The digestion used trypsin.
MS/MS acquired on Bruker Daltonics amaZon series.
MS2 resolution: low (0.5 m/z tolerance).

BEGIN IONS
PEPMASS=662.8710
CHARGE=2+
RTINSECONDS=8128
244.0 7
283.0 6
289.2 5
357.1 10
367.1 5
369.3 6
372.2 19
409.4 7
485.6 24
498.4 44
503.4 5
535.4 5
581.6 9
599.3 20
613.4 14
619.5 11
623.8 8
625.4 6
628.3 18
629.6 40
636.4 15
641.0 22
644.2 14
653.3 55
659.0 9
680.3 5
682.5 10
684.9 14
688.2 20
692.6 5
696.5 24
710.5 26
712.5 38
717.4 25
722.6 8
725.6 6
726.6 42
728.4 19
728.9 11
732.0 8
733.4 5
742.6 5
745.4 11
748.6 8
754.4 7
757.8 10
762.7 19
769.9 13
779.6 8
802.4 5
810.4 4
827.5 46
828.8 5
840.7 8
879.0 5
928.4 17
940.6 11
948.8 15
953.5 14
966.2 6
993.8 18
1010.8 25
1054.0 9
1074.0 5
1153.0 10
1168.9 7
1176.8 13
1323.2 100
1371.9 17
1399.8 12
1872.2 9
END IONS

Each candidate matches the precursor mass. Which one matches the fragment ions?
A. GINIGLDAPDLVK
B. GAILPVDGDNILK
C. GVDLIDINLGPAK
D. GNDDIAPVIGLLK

Best fit: C

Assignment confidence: confident
Annotation:
  372.2 y4+
  485.6 y5+
  599.3 y6+
  712.5 y7+
  357.1 y7++
  827.5 y8+
  940.6 y9+
  1168.9 y11+
  498.4 b5+
  613.4 b6+
  726.6 b7+
  840.7 b8+
  953.5 b9+
  1010.8 b10+
  810.4 y8-NH3+
  625.4 y12-H2O++
  367.1 b4-H2O+
  244.0 a3+